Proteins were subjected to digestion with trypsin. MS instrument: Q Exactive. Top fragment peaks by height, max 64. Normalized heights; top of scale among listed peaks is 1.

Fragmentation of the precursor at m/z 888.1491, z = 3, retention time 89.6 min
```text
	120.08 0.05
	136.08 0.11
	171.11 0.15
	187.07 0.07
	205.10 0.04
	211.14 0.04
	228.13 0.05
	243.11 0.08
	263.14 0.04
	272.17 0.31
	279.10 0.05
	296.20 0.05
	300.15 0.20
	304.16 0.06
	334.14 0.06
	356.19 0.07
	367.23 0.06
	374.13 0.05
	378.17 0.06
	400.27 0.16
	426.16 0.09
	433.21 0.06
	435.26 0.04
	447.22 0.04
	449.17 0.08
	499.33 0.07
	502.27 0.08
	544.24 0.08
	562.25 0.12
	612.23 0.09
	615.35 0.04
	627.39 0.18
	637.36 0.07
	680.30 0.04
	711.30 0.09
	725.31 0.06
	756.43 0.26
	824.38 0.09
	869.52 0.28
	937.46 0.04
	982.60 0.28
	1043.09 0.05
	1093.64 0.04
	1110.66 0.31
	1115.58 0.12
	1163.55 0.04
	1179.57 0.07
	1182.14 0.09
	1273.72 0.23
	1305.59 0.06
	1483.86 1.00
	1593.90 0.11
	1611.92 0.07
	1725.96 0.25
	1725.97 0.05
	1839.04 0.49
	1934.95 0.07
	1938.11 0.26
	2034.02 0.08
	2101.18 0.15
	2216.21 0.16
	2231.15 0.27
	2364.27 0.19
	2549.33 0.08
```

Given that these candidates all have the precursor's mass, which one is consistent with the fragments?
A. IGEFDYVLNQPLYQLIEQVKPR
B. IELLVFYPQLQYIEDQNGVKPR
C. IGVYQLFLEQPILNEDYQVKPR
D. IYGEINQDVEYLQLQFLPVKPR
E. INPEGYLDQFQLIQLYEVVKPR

It is A, IGEFDYVLNQPLYQLIEQVKPR. How many b and y ions does each candidate match? 28 for A, 4 for B, 7 for C, 4 for D and 6 for E.

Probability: 0.99
Assigned peaks: 120.08 is imm(F), 136.08 is imm(Y), 171.11 is b2, 187.07 is GE internal, 211.14 is PL internal, 228.13 is LN internal, 243.11 is NQ internal, 263.14 is YV internal, 272.17 is y2, 279.10 is DY internal, 300.15 is b3, 334.14 is GEF internal, 356.19 is LNQ internal, 378.17 is DYV internal, 400.27 is y3, 426.16 is FDY internal, 435.26 is y7(2+), 447.22 is b4, 449.17 is GEFD internal, 499.33 is y4, 502.27 is QPLY internal, 544.24 is b5-18, 562.25 is b5, 615.35 is PLYQL internal, 627.39 is y5, 637.36 is y10(2+), 725.31 is b6, 756.43 is y6, 824.38 is b7, 869.52 is y7, 937.46 is b8, 982.60 is y8, 1093.64 is y9-17, 1110.66 is y9, 1179.57 is b10, 1182.14 is y19(2+), 1273.72 is y10, 1483.86 is y12, 1593.90 is y13-18, 1611.92 is y13, 1725.97 is y14, 1839.04 is y15, 1938.11 is y16, 2101.18 is y17, 2216.21 is y18, 2549.33 is y21
Probable second peptide in the scan: FGVEPVVAINAFIHDTDAEVEYVK, 3+, precursor 888.12. Ions: 205.10 is b2, 304.16 is b3, 433.21 is b4, 1305.59 is y11, 1934.95 is y17, 2034.02 is y18